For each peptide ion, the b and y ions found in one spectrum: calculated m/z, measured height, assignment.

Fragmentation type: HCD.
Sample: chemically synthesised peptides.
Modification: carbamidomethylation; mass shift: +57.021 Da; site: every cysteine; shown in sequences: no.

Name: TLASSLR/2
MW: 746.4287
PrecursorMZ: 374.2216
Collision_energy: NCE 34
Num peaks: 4
175.1190 57 y(1)
215.1390 12 b(2)
288.2030 2 y(2)
375.2350 100 y(3)

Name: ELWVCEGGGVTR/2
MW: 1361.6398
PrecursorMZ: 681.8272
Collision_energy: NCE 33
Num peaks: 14
175.1190 29 y(1)
243.1339 17 b(2)
276.1666 3 y(2)
418.1900 4 y(8)++
429.2133 13 b(3)
489.2780 6 y(5)
528.2817 3 b(4)
546.2994 29 y(6)
560.7639 2 y(10)++
675.3420 28 y(7)
817.3549 3 b(6)
835.3727 100 y(8)
934.4411 60 y(9)
1120.5204 25 y(10)

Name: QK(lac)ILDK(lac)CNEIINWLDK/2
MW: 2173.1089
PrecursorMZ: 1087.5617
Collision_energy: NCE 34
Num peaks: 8
147.1128 42 y(1)
262.1397 20 y(2)
329.1819 100 b(2)
375.2238 8 y(3)
442.2660 20 b(3)
561.3031 15 y(4)
675.3461 16 y(5)
788.4301 14 y(6)

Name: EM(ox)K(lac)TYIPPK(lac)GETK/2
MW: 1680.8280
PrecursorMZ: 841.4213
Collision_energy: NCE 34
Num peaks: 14
147.1128 3 y(1)
248.1605 1 y(2)
277.0853 2 b(2)
434.2245 4 y(4)
477.2014 3 b(3)
578.2490 1 b(4)
634.3406 3 y(5)
731.3934 9 y(6)
741.3124 1 b(5)
828.4462 100 y(7)
941.5302 8 y(8)
1104.5935 6 y(9)
1205.6412 6 y(10)
1405.7573 2 y(11)

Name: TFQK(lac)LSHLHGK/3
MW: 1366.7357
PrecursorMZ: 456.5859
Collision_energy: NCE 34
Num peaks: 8
147.1128 21 y(1)
204.1343 62 y(2)
249.1234 18 b(2)
296.1717 11 y(5)++
341.1932 100 y(3)
454.2773 40 y(4)
457.7402 11 b(7)++
591.3362 57 y(5)

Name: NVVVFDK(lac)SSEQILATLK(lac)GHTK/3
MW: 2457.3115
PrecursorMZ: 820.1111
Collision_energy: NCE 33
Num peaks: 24
147.1128 15 y(1)
214.1186 100 b(2)
248.1605 8 y(2)
313.1870 77 b(3)
385.2194 7 y(3)
412.2554 9 b(4)
442.2408 22 y(4)
642.3569 23 y(5)
755.4410 19 y(6)
766.4037 2 b(13)++
856.4887 36 y(7)
874.4669 3 b(7)
892.9913 10 y(15)++
927.5258 63 y(8)
950.5048 8 y(16)++
1024.0389 15 y(17)++
1040.6099 65 y(9)
1073.5731 13 y(18)++
1123.1073 5 y(19)++
1153.6940 28 y(10)
1281.7526 19 y(11)
1410.7952 10 y(12)
1497.8271 16 y(13)
1584.8591 26 y(14)

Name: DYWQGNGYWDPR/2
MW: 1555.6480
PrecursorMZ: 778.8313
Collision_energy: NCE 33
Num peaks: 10
175.1190 18 y(1)
272.1717 100 y(2)
279.0975 4 b(2)
465.1768 2 b(3)
736.3413 1 y(5)
793.3628 5 y(6)
907.4057 2 y(7)
964.4272 17 y(8)
1092.4857 7 y(9)
1278.5651 2 y(10)

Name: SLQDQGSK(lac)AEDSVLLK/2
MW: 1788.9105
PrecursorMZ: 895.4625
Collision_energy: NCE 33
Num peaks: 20
147.1128 33 y(1)
201.1234 42 b(2)
260.1969 39 y(2)
329.1819 24 b(3)
373.2809 45 y(3)
444.2089 19 b(4)
472.3493 12 y(4)
559.3813 31 y(5)
572.2675 4 b(5)
629.2889 4 b(6)
674.4083 21 y(6)
803.4509 44 y(7)
874.4880 78 y(8)
916.4371 4 b(8)
1074.6041 31 y(9)
1161.6361 33 y(10)
1218.6576 100 y(11)
1346.7162 22 y(12)
1461.7432 44 y(13)
1589.8018 6 y(14)

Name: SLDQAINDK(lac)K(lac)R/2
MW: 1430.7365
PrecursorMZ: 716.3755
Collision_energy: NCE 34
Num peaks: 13
175.1190 25 y(1)
201.1234 28 b(2)
316.1503 18 b(3)
375.2350 10 y(2)
444.2089 7 b(4)
515.2460 15 b(5)
575.3511 31 y(3)
690.3781 26 y(4)
804.4210 100 y(5)
917.5051 89 y(6)
988.5422 74 y(7)
1116.6007 17 y(8)
1231.6277 34 y(9)

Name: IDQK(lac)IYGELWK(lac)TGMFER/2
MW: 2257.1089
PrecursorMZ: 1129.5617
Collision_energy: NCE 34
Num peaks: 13
175.1190 82 y(1)
357.1768 40 b(3)
451.2299 21 y(3)
557.2930 52 b(4)
639.2919 25 y(5)
740.3396 54 y(6)
940.4557 28 y(7)
1126.5350 45 y(8)
1239.6190 45 y(9)
1368.6616 33 y(10)
1425.6831 89 y(11)
1588.7465 100 y(12)
1701.8304 43 y(13)

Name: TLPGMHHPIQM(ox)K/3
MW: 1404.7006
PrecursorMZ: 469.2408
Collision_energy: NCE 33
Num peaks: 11
147.1128 35 y(1)
215.1390 80 b(2)
294.1482 50 y(2)
316.6754 47 y(5)++
422.2068 12 y(3)
453.7343 25 y(7)++
535.2908 15 y(4)
547.7653 38 y(9)++
596.2917 99 y(10)++
632.3436 100 y(5)
769.4025 26 y(6)